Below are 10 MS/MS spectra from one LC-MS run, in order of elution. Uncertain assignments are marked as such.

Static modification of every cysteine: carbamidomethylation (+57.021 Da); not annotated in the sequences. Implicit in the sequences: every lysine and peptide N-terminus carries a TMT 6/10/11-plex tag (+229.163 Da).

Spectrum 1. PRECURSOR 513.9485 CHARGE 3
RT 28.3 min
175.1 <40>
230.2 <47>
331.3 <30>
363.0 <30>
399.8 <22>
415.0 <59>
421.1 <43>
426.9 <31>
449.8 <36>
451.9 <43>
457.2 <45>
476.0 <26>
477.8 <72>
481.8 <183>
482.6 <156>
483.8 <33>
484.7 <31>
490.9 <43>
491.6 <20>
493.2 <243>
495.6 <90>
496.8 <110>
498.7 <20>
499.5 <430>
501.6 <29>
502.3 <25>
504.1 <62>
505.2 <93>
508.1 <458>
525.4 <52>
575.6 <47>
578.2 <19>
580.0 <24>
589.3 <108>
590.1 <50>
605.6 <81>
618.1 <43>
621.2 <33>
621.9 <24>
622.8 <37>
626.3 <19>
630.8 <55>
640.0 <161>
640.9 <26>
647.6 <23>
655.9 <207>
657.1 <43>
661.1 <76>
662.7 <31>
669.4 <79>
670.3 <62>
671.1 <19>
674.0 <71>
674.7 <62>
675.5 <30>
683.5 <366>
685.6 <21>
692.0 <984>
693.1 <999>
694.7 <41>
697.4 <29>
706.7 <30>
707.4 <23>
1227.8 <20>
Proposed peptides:
* TGCGKSQTSR (confidence 95%)
Molecular formula: C56[13C]8H112N18[15N]2O21S
Calculated monoisotopic mass: 1538.8241 Da
Precursor mass error: -0.3 ppm
Protein: Cobalamin synthesis protein P47K (PAPYR_6463, A0ABQ8UME8)
Taxon: Paratrimastix pyriformis
Order not shown by the fragments: G2-C3, G4-K5
Fragment annotation: 175.1 y1 | 331.3 b1 | 481.8 b5++ | 496.8 y7++ | 508.1 parent-H2O+++ | 525.4 b6++ | 578.2 y5 | 589.3 b7++ | 605.6 y9++ | 640.0 b8++ | 683.5 b9++

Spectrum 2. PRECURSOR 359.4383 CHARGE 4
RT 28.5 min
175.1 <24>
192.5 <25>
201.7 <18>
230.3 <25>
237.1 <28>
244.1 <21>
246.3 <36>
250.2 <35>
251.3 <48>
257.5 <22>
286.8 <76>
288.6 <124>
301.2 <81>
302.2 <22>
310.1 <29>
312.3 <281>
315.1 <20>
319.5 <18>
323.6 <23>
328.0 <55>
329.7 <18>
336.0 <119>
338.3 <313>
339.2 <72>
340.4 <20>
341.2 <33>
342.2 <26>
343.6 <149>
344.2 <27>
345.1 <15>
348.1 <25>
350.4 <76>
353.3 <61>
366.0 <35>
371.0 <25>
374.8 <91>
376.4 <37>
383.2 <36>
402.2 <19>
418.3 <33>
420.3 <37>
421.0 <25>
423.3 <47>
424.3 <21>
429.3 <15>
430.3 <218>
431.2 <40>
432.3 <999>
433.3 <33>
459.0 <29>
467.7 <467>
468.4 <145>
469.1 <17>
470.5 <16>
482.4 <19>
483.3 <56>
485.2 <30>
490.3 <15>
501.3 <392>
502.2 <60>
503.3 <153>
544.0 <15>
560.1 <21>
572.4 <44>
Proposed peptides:
* AEAADEHVHAR (confidence 98%)
Molecular formula: C57[13C]4H96N19[15N]O20
Calculated monoisotopic mass: 1433.7214 Da
Precursor mass error: +1.9 ppm
Protein: Ferritin (PAPYR_2991, A0ABQ8UNK0)
Taxon: Paratrimastix pyriformis
Order not shown by the fragments: E6-V8
Fragment annotation: 175.1 y1 | 246.3 y2 | 288.6 y7+++ | 301.2 b1 | 312.3 y8+++ | 374.8 y6++ | 383.2 y3 | 430.3 b2 | 431.2 b2 M+1 | 432.3 y7++ | 467.7 y8++ | 501.3 b3 | 502.2 b3 M+1 | 503.3 y9++ | 572.4 b4

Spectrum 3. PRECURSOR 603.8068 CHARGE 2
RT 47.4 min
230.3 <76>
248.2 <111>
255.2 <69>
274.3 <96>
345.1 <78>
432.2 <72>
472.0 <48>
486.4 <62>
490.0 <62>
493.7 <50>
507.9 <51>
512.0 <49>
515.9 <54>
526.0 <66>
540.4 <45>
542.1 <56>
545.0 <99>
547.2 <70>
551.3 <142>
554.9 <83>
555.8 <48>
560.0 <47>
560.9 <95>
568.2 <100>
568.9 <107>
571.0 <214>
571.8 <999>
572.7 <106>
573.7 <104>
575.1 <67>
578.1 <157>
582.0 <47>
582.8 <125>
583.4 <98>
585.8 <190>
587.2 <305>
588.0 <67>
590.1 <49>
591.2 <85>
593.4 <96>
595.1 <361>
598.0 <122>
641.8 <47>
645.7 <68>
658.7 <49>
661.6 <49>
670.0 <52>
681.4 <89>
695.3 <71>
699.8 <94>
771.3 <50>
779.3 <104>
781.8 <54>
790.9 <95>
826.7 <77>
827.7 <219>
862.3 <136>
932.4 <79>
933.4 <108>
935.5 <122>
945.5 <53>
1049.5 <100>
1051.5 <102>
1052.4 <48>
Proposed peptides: unassigned

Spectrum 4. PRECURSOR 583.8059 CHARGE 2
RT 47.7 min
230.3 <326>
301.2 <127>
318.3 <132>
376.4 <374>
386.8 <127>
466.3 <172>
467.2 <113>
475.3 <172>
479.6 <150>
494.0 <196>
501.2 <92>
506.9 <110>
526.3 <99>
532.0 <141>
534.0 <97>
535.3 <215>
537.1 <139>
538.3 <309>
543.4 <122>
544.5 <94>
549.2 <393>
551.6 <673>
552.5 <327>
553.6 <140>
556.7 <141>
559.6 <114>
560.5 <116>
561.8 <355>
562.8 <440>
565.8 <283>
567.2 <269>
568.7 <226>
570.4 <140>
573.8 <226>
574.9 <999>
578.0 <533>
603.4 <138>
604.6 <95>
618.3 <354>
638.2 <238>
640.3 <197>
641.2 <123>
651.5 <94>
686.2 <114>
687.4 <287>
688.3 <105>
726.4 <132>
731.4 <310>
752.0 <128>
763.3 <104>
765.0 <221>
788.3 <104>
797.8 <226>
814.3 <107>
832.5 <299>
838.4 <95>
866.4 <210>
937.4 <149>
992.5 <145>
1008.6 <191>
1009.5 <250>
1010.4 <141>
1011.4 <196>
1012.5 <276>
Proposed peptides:
* ATSELTCR (confidence 85%)
Molecular formula: C44[13C]4H84N13[15N]O17S
Calculated monoisotopic mass: 1165.5964 Da
Precursor mass error: +0.7 ppm
Protein: EGF domain-specific O-linked N-acetylglucosamine transferase (PAPYR_5945, A0ABQ8UJJ5)
Taxon: Paratrimastix pyriformis
Order not shown by the fragments: T2-E4
Fragment annotation: 301.2 b1 | 549.2 y4 | 574.9 parent-H2O++ | 618.3 b4 | 731.4 b5 | 832.5 b6 | 866.4 y7 | 992.5 b7

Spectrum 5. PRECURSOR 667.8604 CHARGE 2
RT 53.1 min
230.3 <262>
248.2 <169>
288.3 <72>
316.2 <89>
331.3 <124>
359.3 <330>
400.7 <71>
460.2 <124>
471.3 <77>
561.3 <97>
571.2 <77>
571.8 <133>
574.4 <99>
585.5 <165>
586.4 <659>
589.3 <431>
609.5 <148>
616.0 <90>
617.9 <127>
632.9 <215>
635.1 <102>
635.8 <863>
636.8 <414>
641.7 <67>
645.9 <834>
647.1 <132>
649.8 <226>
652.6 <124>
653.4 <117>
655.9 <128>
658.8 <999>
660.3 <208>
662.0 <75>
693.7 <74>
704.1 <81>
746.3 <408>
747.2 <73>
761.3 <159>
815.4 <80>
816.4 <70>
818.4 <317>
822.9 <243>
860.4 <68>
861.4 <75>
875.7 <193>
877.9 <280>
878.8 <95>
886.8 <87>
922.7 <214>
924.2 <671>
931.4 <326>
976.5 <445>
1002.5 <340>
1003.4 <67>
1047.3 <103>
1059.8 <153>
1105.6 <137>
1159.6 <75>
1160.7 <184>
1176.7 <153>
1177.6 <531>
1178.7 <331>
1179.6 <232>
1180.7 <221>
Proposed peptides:
* TEQTLEQTR (confidence 70%)
Fragment annotation: 331.3 b1 | 460.2 b2 | 571.2 b3-NH3 | 658.8 parent-H2O++ | 875.7 y7 | 931.4 b6 | 1160.7 b8

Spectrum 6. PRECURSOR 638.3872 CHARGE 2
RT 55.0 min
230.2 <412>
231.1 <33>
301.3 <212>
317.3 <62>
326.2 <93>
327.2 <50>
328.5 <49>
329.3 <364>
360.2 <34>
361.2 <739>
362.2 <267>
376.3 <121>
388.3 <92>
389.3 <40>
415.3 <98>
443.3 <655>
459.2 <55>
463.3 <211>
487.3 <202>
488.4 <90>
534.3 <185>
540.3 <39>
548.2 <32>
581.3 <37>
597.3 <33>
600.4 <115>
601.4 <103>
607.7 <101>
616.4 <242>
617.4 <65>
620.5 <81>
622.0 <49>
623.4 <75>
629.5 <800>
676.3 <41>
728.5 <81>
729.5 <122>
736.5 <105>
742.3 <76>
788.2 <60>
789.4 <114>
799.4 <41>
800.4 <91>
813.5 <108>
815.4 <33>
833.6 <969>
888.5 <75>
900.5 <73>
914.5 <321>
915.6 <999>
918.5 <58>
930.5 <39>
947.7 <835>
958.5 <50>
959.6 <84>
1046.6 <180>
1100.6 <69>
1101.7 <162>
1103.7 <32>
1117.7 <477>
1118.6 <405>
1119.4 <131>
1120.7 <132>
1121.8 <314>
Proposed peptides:
* VNPTTASK (confidence 85%)
Molecular formula: C50[13C]8H100N12[15N]2O17
Calculated monoisotopic mass: 1274.7600 Da
Precursor mass error: -0.1 ppm
Protein: Dolichyl-diphosphooligosaccharide--protein glycosyltransferase subunit 1 (PAPYR_1777, A0ABQ8UTC9)
Taxon: Paratrimastix pyriformis
Order not shown by the fragments: none
Fragment annotation: 301.3 a1 | 329.3 b1 | 376.3 y1 | 415.3 a2 | 443.3 b2 | 463.3 y2 | 534.3 y3 | 540.3 b3 | 623.4 b4-H2O | 629.5 parent-H2O++ | 736.5 y5 | 742.3 b5 | 813.5 b6 | 815.4 y6-H2O | 833.6 y6 | 900.5 b7 | 930.5 y7-NH3 | 947.7 y7

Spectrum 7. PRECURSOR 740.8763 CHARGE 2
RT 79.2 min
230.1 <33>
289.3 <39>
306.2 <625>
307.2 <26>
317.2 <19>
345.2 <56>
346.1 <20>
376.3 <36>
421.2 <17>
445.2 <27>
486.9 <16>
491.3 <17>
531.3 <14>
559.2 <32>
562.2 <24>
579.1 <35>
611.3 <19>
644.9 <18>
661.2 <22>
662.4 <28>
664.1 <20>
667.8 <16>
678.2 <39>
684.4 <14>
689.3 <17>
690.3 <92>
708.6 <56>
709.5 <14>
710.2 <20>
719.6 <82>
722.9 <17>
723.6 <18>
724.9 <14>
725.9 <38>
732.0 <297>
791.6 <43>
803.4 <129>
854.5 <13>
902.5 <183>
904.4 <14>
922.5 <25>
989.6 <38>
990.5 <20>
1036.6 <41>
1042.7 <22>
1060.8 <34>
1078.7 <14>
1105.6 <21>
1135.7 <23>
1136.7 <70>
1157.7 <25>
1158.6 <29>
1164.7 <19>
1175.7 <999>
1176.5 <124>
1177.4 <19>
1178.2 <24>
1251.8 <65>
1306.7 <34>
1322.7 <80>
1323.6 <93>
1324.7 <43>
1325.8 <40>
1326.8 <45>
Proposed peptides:
* SQNMLVSADMR (confidence 95%)
Molecular formula: C57[13C]4H106N17[15N]O20S2
Calculated monoisotopic mass: 1479.7377 Da
Precursor mass error: +0.3 ppm
Order not shown by the fragments: S1-Q2
Fragment annotation: 306.2 y2 | 421.2 y3 | 445.2 b2 | 559.2 b3 | 562.2 y5-NH3 | 579.1 y5 | 661.2 y6-NH3 | 662.4 a4 | 678.2 y6 | 690.3 b4 | 732.0 parent-H2O++ | 791.6 y7 | 803.4 b5 | 902.5 b6 | 922.5 y8 | 989.6 b7 | 990.5 b7 M+1 | 1036.6 y9 | 1042.7 b8-H2O | 1060.8 b8 | 1157.7 b9-H2O | 1158.6 b9-NH3 | 1175.7 b9 | 1176.5 b9 M+1 | 1306.7 b10

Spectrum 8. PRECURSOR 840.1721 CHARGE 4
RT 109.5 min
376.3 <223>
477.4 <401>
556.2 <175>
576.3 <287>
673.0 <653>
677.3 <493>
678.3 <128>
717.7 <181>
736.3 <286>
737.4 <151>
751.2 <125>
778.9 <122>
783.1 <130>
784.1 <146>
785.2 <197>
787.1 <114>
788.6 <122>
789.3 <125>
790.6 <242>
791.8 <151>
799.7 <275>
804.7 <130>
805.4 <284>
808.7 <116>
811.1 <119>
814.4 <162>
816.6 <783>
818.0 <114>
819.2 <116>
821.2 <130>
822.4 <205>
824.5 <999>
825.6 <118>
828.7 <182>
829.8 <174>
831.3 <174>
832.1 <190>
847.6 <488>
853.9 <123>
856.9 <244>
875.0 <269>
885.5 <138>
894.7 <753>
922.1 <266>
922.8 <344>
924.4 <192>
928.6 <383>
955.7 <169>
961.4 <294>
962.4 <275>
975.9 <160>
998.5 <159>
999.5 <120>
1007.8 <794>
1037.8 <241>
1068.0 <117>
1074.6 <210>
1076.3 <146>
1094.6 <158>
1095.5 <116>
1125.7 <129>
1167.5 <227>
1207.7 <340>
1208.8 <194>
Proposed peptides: no reliable match

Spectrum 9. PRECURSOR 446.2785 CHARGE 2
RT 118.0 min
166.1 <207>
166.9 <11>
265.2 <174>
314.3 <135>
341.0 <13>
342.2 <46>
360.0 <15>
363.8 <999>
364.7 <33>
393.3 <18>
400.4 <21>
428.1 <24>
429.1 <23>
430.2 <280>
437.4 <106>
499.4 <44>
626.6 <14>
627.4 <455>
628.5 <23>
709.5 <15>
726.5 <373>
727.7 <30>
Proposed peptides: not identified

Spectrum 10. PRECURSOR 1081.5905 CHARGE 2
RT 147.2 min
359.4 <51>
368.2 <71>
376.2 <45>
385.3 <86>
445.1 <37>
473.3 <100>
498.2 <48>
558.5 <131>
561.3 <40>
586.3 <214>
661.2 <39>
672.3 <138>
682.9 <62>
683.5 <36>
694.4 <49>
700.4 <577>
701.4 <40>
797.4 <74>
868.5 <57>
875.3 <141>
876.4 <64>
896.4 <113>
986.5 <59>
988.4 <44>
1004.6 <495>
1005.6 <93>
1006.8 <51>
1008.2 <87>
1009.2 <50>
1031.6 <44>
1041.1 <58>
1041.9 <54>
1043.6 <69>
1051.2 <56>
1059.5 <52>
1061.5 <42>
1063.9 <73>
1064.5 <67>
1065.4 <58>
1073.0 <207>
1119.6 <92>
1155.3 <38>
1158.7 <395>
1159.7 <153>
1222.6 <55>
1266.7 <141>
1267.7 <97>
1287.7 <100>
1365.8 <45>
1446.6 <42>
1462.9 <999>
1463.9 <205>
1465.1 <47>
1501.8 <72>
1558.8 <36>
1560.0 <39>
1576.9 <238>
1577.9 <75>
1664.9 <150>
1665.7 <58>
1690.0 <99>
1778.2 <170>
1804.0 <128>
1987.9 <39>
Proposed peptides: no peptide assigned

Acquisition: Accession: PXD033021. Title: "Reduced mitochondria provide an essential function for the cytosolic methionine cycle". Organism: Paratrimastix pyriformis. Sample details: material: cells; tmt channels: differential centrifugation subcellular fractions (LOPIT). Proteolysis was carried out with trypsin. The peptide ions were fragmented by CID; the mass spectrometer was Orbitrap Fusion. Expect fragment mass errors of up to 0.5 m/z.